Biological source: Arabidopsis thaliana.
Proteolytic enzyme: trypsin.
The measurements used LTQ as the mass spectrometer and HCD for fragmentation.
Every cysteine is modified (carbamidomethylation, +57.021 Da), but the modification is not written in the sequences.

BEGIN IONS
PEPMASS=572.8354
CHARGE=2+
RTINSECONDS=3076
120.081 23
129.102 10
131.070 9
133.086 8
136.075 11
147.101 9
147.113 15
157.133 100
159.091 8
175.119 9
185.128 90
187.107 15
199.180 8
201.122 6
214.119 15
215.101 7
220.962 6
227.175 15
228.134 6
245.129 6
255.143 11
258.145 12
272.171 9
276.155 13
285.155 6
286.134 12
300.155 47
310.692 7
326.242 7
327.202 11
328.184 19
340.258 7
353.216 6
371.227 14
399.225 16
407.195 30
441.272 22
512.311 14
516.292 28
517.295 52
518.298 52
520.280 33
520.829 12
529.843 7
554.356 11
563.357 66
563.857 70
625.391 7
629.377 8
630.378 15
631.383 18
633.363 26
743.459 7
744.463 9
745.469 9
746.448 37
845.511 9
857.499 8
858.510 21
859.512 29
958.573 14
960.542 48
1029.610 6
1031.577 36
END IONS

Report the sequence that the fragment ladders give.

In neutral form, the 2+ precursor at m/z 572.8354 has a mass of 1143.656 Da.

y ladder (C-terminus first), start = water + proton (19.018):
y1 147.113: +128.095 = K
y2 276.155: +129.042 = E
y3 407.195: +131.040 = M
y4 520.280: +113.085 = L/I
y5 633.363: +113.083 = L/I
y6 746.448: +113.085 = L/I
y7 845.511: +99.063 = V
y8 960.542: +115.031 = D
y9 1031.577: +71.035 = A
Taking the last y ion from MH+ leaves 113.09 = L/I

The b ladder begins at 1.007 (a proton) and is read from the N-terminus:
b2 185.128: +184.121 = a gap that may be A + L/I (this step gives no order)
b3 300.155: +115.027 = D
b4 399.225: +99.070 = V
b5 512.311: +113.086 = L/I
b6 625.391: +113.080 = L/I

Assigned peptide IADVLLLMEK, theoretical mass 1143.657 Da. Note that the steps do not separate L from I.

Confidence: 99%
Explained peaks:
y1-H2O 129.102
y1 147.113
a2 157.133
b2 185.128
internal DV-CO 187.107
internal LL-CO 199.180
internal DV 215.101
internal LL 227.175
y2-H2O 258.145
y2 276.155
b3 300.155
internal VLL 326.242
internal DVL 328.184
internal LLL 340.258
a4 371.227
b4 399.225
y3 407.195
internal DVLL 441.272
b5 512.311
y9++ 516.292
y4 520.280
b6 625.391
y5 633.363
y6 746.448
y7 845.511
y8 960.542
y9 1031.577